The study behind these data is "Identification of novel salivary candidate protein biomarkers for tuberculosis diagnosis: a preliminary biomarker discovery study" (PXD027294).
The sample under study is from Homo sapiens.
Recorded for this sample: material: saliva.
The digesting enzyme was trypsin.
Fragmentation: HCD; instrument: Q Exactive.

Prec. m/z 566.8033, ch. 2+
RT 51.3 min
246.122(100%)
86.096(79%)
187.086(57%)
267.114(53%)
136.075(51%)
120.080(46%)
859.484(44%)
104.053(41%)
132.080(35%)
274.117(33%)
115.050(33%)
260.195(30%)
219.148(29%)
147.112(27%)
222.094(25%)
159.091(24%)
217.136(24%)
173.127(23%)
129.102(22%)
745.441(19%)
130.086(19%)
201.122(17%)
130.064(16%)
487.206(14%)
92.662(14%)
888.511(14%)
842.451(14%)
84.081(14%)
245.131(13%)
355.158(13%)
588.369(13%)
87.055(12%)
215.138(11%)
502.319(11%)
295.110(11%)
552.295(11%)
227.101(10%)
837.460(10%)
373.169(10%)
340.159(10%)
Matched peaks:
mz,ion
147.112,y1 +K
260.195,y2 +L
502.319,y4 +EI
745.441,y7 +GSV
859.484,y8 +N
274.117,b2 +SW
129.102,y1-H2O
130.086,y1-NH3
842.451,y8-NH3
246.122,a2
373.169,GSVE internal
84.081,K-NH3 immonium
86.096,L/I immonium
87.055,N immonium
159.091,W immonium
Candidates, best first: {"SWNGSVEILK": 0.99}
Mods: none | Calculated mass: 1131.5924 Da | From protein: Protein-glutamine gamma-glutamyltransferase E (TGM3, Q08188) | Species: Homo sapiens | Residues the ladder does not order: S1-W2, G4-V6, E7-I8